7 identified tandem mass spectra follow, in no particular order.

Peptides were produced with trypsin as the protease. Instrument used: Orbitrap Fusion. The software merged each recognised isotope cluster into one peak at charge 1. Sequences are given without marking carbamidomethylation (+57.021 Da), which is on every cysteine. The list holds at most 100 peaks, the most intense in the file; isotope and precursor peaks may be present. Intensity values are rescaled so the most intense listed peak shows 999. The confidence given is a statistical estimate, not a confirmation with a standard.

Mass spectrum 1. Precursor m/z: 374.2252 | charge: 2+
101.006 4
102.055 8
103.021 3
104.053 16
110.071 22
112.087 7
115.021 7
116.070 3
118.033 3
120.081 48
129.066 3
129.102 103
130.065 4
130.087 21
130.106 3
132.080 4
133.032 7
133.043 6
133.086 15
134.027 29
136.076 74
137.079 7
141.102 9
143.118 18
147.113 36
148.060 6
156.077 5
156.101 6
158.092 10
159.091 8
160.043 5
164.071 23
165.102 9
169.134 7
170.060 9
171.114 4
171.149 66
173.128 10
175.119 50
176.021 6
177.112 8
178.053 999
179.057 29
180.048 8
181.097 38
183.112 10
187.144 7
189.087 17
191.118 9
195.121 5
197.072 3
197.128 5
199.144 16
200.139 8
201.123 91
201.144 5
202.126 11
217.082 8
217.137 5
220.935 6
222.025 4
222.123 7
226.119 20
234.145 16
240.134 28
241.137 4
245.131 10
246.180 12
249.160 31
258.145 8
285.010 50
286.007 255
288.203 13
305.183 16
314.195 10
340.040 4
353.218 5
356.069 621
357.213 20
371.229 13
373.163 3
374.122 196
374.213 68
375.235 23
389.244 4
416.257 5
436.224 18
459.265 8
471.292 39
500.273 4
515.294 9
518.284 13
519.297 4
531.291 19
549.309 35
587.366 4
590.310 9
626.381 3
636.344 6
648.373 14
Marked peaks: 104.053 imm(M), 129.102 y1-H2O, 130.087 y1-NH3, 130.106 y1-H2O isotope, 147.113 y1, 171.149 a2, 199.144 b2, 234.145 y2, 305.183 y3, 436.224 y4, 531.291 y5-H2O, 549.309 y5, 648.373 y6
Leading candidate: VVLMASK
Probability correct: 90%
Other possibilities: none close
Precursor mass error: -0.3 ppm

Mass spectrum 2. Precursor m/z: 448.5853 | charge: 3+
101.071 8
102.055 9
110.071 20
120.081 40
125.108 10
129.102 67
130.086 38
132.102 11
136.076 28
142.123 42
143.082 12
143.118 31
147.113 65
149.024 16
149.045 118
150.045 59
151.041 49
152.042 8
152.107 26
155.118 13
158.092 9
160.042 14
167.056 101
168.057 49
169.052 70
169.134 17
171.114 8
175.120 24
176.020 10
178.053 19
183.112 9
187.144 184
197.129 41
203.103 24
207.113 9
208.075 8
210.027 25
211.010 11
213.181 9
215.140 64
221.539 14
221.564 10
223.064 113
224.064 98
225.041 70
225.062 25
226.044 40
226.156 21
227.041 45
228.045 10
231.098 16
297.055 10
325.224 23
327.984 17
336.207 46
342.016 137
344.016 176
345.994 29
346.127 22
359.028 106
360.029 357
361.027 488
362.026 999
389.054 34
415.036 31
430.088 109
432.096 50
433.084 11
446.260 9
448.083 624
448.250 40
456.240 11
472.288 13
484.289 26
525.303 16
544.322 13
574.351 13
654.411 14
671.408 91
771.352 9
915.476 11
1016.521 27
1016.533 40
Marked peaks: 102.055 imm(E), 129.102 y1-H2O, 130.086 y1-NH3, 147.113 y1, 187.144 a2, 197.129 b2-H2O, 215.140 b2, 336.207 y6++, 446.260 y4, 574.351 y5, 671.408 y6, 915.476 y8, 1016.521 y9
Leading candidate: LTLTEDPKEAVK
Probability correct: 90%
Other possibilities: none close
Precursor mass error: -0.2 ppm

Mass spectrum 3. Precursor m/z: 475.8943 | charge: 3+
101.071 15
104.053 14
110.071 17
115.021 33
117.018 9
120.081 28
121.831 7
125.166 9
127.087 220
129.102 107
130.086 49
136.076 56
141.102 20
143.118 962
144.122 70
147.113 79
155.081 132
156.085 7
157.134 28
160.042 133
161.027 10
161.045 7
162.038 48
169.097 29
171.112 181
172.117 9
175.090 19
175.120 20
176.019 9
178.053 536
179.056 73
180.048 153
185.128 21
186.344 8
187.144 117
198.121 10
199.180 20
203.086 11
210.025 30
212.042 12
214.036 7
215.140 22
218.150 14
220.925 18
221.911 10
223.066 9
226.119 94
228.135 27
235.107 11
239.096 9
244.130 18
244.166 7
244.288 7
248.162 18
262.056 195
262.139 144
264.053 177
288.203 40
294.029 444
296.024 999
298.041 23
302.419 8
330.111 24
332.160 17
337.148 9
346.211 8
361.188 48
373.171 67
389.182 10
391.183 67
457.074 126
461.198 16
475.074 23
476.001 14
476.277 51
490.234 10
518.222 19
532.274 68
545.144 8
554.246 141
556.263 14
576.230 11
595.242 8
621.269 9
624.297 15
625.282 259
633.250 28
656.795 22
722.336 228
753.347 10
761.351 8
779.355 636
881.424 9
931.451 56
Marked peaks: 101.071 imm(Q), 104.053 imm(M), 129.102 y1-H2O, 130.086 y1-NH3, 136.076 imm(Y), 147.113 y1, 157.134 a2, 185.128 b2, 218.150 y2, 346.211 y3, 624.297 y5, 656.795 y11++, 753.347 y6
Leading candidate: IAMNDKEYDQAK
Probability correct: 90%
Other possibilities: none close
Precursor mass error: +0.3 ppm

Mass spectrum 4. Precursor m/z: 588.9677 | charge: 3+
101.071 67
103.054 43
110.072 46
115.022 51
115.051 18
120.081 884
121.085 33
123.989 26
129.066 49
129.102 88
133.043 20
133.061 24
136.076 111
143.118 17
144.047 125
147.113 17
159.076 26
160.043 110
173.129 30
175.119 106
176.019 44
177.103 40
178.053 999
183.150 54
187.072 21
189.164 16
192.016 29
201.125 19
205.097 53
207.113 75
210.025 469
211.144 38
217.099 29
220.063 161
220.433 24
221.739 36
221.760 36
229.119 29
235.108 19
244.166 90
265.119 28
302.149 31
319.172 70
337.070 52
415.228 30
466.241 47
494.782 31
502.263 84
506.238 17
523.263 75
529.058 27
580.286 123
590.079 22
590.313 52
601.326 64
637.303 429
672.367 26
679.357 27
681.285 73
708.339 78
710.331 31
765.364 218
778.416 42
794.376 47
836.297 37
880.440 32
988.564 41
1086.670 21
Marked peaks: 101.071 imm(Q), 110.072 imm(H), 129.102 y1-H2O, 147.113 y1, 244.166 y2, 415.228 y4, 502.263 y5, 601.326 y6, 672.367 y7, 681.285 b6, 794.376 b7
Leading candidate: NTHQEALLDAAVSGNPK
Probability correct: 90%
Other possibilities: none close
Precursor mass error: +0.6 ppm

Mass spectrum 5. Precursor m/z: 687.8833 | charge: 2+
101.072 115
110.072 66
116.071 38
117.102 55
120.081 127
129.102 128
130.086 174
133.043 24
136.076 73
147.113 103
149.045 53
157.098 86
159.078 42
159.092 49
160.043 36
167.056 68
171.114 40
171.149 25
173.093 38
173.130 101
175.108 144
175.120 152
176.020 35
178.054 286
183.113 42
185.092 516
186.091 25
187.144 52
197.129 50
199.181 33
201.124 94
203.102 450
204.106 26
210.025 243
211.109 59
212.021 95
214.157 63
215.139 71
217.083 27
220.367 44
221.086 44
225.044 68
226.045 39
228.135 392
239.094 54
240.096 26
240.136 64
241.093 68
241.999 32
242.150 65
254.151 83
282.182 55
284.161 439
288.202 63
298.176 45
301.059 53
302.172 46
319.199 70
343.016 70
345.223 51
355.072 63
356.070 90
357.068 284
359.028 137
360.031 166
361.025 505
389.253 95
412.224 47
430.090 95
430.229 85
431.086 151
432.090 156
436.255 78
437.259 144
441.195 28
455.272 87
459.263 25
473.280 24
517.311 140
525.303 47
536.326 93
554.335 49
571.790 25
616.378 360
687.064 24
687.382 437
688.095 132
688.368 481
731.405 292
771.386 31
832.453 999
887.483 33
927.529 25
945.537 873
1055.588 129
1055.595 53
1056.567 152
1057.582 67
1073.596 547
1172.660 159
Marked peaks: 101.072 imm(Q), 173.130 internal TV-CO, 175.108 a2, 175.120 y1, 183.113 internal TV-H2O, 185.092 b2-H2O, 187.144 internal LT-CO, 197.129 internal LT-H2O, 201.124 internal TV, 203.102 b2, 204.106 b2 isotope, 214.157 internal QL-CO, 215.139 internal LT, 217.083 internal TD, 228.135 internal VQ, 242.150 internal QL, 284.161 b3-H2O, 288.202 y2, 302.172 b3, 389.253 y3, 412.224 b4-H2O, 430.229 b4, 517.311 y4, 525.303 b5-H2O, 616.378 y5, 731.405 y6, 832.453 y7, 927.529 y8-H2O, 945.537 y8, 1055.588 y9-H2O, 1056.567 y9-NH3, 1073.596 y9, 1172.660 y10
Leading candidate: TTVQLTDVQTLR
Probability correct: 99%
Other possibilities: none close
Precursor mass error: +0.4 ppm

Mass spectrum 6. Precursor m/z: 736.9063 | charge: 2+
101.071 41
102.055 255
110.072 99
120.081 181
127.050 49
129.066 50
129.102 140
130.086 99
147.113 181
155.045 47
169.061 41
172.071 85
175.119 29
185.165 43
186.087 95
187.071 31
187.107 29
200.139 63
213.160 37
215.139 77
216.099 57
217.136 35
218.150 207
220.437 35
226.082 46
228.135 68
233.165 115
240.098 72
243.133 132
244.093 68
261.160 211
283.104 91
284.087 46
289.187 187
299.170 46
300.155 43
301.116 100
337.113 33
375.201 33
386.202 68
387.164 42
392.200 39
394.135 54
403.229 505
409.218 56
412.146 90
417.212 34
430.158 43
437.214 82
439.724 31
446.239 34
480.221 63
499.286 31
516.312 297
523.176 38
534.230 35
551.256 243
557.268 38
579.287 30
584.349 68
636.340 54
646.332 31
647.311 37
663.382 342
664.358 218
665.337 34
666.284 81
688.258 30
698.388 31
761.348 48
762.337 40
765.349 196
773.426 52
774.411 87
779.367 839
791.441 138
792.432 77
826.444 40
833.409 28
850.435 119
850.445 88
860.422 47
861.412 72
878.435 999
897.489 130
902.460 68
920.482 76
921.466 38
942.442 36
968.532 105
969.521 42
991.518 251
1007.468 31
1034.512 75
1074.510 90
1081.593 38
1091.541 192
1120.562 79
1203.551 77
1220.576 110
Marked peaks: 101.071 imm(Q), 120.081 imm(F), 175.119 y1, 233.165 a2, 261.160 b2, 392.200 b3, 584.349 y5, 663.382 y12++, 698.388 y6, 826.444 y7, 897.489 y8, 968.532 y9, 1081.593 y10
Leading candidate: FLMLAAQNPALQR
Probability correct: 90%
Other possibilities: none close
Precursor mass error: +0.7 ppm

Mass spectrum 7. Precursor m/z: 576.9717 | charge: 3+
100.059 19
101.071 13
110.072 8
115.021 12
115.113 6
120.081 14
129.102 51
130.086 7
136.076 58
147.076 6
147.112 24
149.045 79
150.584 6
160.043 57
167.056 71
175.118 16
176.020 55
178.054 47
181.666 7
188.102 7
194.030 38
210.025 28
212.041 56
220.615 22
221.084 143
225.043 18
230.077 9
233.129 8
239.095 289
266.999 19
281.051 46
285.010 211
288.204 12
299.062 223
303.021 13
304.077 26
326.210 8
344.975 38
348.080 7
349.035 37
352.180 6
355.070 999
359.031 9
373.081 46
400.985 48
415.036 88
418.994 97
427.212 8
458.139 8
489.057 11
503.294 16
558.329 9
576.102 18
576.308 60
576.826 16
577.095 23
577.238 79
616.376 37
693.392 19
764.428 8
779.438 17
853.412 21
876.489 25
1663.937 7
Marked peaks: 100.059 b2-NH3++, 101.071 imm(Q), 110.072 imm(H), 136.076 imm(Y), 175.118 y1, 288.204 y2, 427.212 b8++, 503.294 y4, 616.376 y5, 779.438 y6, 853.412 b8, 876.489 y7
Leading candidate: SKGHSLQDPYLNTLR
Probability correct: 90%
Other possibilities: none close
Precursor mass error: -1.3 ppm